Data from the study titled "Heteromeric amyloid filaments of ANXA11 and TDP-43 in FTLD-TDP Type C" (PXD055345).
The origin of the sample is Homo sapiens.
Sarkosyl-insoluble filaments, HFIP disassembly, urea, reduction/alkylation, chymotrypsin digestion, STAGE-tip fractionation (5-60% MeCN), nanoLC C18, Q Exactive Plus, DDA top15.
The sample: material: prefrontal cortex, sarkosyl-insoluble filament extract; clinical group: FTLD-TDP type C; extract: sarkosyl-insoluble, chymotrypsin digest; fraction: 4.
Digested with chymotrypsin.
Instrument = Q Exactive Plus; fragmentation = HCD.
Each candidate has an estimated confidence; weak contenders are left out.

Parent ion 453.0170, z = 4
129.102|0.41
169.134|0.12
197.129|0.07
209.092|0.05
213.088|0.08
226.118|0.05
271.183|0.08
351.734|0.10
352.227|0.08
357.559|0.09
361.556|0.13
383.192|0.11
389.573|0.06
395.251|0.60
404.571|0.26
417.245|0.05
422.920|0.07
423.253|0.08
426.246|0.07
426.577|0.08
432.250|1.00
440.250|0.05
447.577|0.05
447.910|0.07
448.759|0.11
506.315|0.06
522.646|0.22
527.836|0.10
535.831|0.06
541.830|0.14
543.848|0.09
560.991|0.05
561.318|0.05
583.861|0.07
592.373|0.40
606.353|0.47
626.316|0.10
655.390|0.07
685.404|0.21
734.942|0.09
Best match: KDPVADPNKRSKKGRL
Confidence: 90%
Formula: C77H137N27O23
Calculated mass: 1808.0381 Da
Precursor error: +0.5 ppm
Backbone bonds with an ion: 6 of 15
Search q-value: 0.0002
Species: Homo sapiens
Observed mass: 1808.039 Da
Order taken from the database: A5-D6, N8-L16
Fragment assignments:
395.251 → y10³⁺
592.373 → y10²⁺
522.646 → y14³⁺
685.404 → y12²⁺
448.759 → p-NH3⁴⁺
383.192 → int DPVA
626.316 → b6
734.942 → y13²⁺
543.848 → y9²⁺
583.861 → y10-NH3²⁺
560.991 → y15³⁺
226.118 → b2-H2O
440.250 → b4